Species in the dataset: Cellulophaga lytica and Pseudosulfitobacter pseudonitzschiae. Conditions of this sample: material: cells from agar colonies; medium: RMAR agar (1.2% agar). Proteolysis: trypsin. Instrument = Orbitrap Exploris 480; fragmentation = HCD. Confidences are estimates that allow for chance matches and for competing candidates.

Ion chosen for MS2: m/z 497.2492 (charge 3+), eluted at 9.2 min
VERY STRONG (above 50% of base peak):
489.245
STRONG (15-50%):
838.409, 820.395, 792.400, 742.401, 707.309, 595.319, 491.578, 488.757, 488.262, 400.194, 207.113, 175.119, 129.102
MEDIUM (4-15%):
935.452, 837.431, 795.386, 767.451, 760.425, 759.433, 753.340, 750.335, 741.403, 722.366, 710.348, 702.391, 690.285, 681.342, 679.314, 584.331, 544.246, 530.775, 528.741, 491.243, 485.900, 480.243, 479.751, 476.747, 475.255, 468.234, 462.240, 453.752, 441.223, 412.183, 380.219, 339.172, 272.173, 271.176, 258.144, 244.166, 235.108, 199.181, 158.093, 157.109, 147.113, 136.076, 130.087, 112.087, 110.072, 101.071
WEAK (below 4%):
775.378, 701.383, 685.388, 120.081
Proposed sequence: QSVDHKNEYLEK
Conf.: highly likely
Other possibilities: none found
PTMs: none; Chemical formula: C64H100N18O23; Calculated mass: 1488.7209 Da; Mass error: +3.3 ppm; Cleavages seen: 5 of 11; Protein: Ribonuclease Y (rny, F0RFB2); Residues: 118-129; Precursor neutral mass: 1488.726 Da; Specificity: one end was not made by the enzyme; Residues whose order the peaks leave open: Q1-D4, E8-E11
Assignments: a1 (101.07) | Imm-H (110.07) | y1-18 (129.10) | y1-17 (130.09) | Imm-Y (136.08) | y1 (147.11) | y2-18 (258.14) | b6-18^2 (339.17) | b4-18 (412.18) | y7^2 (462.24) | p-18^3 (491.24) | p-17^3 (491.58) | y8^2 (530.78) | y5 (681.34) | y6 (795.39)